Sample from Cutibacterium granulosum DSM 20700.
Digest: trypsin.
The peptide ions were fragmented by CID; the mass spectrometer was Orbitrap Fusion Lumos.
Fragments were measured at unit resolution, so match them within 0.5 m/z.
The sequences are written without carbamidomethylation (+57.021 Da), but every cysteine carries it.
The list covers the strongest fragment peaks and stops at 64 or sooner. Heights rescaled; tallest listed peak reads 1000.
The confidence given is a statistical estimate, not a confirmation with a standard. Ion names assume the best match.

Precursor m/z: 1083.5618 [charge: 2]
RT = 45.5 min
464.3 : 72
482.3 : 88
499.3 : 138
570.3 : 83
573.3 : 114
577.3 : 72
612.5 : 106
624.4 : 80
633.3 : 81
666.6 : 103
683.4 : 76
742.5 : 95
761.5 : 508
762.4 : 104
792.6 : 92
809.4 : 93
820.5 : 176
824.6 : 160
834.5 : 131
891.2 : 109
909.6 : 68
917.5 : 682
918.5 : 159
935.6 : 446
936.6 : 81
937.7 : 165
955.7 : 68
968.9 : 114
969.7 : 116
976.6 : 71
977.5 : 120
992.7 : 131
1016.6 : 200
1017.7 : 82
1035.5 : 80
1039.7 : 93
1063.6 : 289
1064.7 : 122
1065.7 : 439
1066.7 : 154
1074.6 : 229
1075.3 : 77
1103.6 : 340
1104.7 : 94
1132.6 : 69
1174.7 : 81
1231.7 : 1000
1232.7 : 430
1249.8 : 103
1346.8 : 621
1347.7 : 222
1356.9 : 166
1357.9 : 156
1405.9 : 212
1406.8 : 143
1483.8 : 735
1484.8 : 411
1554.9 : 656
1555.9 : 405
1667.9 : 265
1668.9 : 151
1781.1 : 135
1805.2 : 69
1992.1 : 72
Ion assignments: 573.3 -> y5, 761.5 -> y7, 917.5 -> y9, 1016.6 -> y10, 1103.6 -> y11, 1174.7 -> y12, 1231.7 -> y13, 1346.8 -> y14, 1483.8 -> y15, 742.5 -> y15 2+, 1554.9 -> y16, 1667.9 -> y17, 834.5 -> y17 2+, 1781.1 -> y18, 891.2 -> y18 2+, 612.5 -> b6, 683.4 -> b7, 820.5 -> b8, 935.6 -> b9, 992.7 -> b10, 1063.6 -> b11, 1249.8 -> b13, 1405.9 -> b15, 1992.1 -> b21, 482.3 -> b5-NH3, 666.6 -> b7-NH3, 1132.6 -> b12-H2O, 792.6 -> a8, 1035.5 -> a11, 499.3 -> b5 or y4-NH3, 1074.6 -> parent-H2O 2+, 762.4 -> y7 iso1, 936.6 -> b9 iso1, 1017.7 -> y10 iso1, 1064.7 -> b11 iso1, 1104.7 -> y11 iso1, 1232.7 -> y13 iso1, 1347.7 -> y14 iso1, 1406.8 -> b15 iso1, 1484.8 -> y15 iso1, 1555.9 -> y16 iso1, 1668.9 -> y17 iso1
Sequence: SNAILLAHDGASVGVGMGQVNR 99%
Chemical formula: C90H152N30O30S
Calculated mass: 2165.1011 Da
Precursor mass error: +3.7 ppm
Bond coverage: 13 of 21
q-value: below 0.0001
From protein: Bifunctional purine biosynthesis protein PurH (purH, U1F9S8)
Species: Cutibacterium granulosum
Neutral mass: 2165.109 Da